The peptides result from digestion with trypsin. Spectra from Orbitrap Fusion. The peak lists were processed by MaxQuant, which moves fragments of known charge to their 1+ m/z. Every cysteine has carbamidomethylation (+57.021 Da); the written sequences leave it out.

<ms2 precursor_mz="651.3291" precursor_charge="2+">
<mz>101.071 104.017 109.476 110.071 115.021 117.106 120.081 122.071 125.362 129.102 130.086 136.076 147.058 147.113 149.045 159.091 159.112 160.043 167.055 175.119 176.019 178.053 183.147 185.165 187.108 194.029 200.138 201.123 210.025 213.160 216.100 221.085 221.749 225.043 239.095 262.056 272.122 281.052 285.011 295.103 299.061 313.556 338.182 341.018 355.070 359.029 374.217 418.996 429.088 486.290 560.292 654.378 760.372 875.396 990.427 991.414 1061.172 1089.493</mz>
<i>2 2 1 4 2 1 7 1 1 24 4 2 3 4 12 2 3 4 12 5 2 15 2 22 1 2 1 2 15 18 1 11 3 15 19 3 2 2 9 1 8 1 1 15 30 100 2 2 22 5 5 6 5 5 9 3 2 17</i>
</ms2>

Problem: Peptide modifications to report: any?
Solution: No reportable modification.

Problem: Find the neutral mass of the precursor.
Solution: It is 1300.644 Da, since (m/z − 1.00728) × 2 gives that value.

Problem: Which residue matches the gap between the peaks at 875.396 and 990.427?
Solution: gap=115.031; residue=aspartate (D); residue mass=115.027

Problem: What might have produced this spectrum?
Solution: VLVDDAEWQAR (prob. 99%)

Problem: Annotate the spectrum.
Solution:
* 175.119 = y1+
* 374.217 = y3+
* 560.292 = y4+
* 760.372 = y6+
* 875.396 = y7+
* 990.427 = y8+
* 1089.493 = y9+
* 213.160 = b2+
* 185.165 = a2+
* 101.071 = Imm-Q
* 159.091 = Imm-W

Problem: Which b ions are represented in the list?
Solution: b2.